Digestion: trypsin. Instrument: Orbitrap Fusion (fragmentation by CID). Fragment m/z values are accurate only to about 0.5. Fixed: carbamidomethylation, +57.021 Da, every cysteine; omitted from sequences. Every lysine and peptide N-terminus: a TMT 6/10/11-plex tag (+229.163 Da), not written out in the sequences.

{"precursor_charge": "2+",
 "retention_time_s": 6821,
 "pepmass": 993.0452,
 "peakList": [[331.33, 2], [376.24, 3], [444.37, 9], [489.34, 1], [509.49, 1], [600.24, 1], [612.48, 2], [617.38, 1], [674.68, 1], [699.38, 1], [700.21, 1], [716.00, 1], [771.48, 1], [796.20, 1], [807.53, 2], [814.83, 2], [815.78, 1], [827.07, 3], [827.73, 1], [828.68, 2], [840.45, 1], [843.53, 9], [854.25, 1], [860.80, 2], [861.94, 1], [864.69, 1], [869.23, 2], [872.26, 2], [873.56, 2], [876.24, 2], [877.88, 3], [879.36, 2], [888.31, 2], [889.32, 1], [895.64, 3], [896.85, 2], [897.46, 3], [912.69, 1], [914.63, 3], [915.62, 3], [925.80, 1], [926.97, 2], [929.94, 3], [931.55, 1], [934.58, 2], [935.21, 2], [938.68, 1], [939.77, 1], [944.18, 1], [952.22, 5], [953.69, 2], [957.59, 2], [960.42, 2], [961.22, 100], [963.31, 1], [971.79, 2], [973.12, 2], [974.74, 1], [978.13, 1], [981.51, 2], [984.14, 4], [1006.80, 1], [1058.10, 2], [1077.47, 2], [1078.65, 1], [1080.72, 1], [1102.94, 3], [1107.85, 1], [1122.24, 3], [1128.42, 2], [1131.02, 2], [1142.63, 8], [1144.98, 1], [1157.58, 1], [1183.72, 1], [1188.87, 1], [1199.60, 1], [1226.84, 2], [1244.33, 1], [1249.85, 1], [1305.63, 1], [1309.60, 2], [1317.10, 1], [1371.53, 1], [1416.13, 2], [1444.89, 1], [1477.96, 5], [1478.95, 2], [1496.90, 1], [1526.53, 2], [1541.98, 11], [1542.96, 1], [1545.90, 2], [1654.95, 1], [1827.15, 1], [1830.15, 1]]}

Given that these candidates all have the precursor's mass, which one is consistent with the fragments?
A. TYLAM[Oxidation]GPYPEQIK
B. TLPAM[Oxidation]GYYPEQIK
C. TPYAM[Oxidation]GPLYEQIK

Answer: B
How many b and y ions does each candidate match? 10 for A, 16 for B and 8 for C.

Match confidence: 99%
Fragment annotation: 376.24 y1, 444.37 b2, 843.53 y5, 984.14 precursor-H2O^2+, 1142.63 b8, 1541.98 y11, 1542.96 y11 isotope